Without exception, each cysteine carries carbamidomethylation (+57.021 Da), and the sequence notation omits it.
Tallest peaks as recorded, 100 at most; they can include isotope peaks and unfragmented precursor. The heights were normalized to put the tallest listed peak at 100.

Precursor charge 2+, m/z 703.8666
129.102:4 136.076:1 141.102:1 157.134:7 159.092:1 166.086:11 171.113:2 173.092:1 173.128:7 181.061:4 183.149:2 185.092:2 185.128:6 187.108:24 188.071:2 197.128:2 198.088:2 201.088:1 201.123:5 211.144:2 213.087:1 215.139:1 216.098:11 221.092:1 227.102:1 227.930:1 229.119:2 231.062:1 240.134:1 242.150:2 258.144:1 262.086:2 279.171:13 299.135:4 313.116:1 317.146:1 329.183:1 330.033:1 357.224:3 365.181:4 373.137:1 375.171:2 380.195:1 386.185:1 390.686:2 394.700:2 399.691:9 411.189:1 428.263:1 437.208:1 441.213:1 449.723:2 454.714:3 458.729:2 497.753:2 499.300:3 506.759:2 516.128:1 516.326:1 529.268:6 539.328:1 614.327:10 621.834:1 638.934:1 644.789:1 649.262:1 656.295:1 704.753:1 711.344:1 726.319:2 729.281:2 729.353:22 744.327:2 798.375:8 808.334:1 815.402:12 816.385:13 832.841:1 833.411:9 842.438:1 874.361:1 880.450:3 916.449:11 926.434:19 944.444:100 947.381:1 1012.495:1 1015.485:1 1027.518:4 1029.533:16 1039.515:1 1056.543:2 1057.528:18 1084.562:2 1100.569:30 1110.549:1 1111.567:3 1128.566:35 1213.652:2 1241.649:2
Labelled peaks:
157.134: internal LA-28
166.086: y1
173.128: a2
185.128: internal LA
198.088: internal SQ-18
201.123: b2
216.098: internal SQ
231.062: internal DD
242.150: internal QL
279.171: y2
329.183: internal SQL
357.224: b3
365.181: b7(2+)
373.137: internal AADD
399.691: b8-18(2+)
428.263: b4
499.300: b5
529.268: b10(2+)
614.327: b6
711.344: b7-18
729.353: b7
798.375: b8-18
816.385: b8
916.449: a9
926.434: b9-18
944.444: b9
1029.533: a10
1039.515: b10-18
1057.528: b10
1100.569: a11
1110.549: b11-18
1128.566: b11
1213.652: a12
1241.649: b12
Best candidate: TVRAADDSQLALF
Confidence: 99%
Elemental formula: C61H99N17O21
Calculated mass: 1405.7201 Da
Precursor mass error: -1.1 ppm
Intensity explained: 72%
Bond coverage: 11 of 12
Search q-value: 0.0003
Protein: Dolichyl-diphosphooligosaccharide--protein glycosyltransferase 48 kDa subunit (ostb-1, P45971)
Protein positions: 51-63
Taxon: Caenorhabditis elegans

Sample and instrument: Species sampled: Caenorhabditis elegans. Experimental condition: strain: syp-4::ha(ie29); gfp::cosa-1(meIs8); genotype: HA-tagged SYP-4, GFP-tagged COSA-1; material: meiotic nuclei from germline; time: young adult (48 hours after L1); medium: peptone-enriched nematode growth medium with E. coli OP50; treatment: bait: anti-HA antibody (SYP-4::HA); extract: anti-HA immunoprecipitation, in-gel digestion. Enzyme used for proteolysis: chymotrypsin.